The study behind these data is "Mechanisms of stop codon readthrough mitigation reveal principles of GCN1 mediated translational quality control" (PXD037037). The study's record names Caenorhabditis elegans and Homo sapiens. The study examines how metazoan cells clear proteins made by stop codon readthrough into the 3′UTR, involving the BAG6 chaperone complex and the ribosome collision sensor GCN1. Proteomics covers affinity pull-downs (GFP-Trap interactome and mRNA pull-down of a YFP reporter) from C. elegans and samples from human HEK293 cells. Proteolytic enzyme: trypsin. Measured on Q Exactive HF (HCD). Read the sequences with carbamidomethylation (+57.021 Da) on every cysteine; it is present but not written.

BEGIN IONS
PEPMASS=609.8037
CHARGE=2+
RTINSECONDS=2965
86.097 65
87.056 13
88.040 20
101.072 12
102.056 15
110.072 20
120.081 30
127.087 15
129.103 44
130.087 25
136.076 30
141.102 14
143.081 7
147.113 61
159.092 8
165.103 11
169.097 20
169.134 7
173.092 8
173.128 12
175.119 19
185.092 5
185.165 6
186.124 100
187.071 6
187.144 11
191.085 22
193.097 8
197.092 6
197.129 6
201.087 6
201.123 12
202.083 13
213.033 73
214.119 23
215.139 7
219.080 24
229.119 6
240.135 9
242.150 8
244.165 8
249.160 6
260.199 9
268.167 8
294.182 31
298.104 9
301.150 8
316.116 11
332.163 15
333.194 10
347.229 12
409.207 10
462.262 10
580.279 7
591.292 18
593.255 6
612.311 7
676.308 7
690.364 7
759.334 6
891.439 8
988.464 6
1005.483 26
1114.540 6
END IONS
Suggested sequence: NVNSNVEDSLK, probability 0.99
Modified residues: none; Calculated monoisotopic mass: 1217.5888 Da; Explained intensity: 45%; Bond coverage: 8 of 10; From protein: hydroxymethylglutaryl-CoA lyase (CELE_Y71G12B.10, Q95XN1); Taxon: Caenorhabditis elegans; Neutral mass: 1217.593 Da; Stretches of unproven order: N1-V2, S4-N5
Annotated peaks: 147.113 = y1+; 260.199 = y2+; 347.229 = y3+; 462.262 = y4+; 591.292 = y5+; 690.364 = y6+; 891.439 = y8+; 1005.483 = y9+; 214.119 = b2+; 129.103 = y1-H2O+; 130.087 = y1-NH3+; 988.464 = y9-NH3+; 197.092 = b2-NH3+; 87.056 = a1+; 186.124 = a2+; 301.150 = internal VNS; 86.097 = L/I immonium; 88.040 = D immonium; 102.056 = E immonium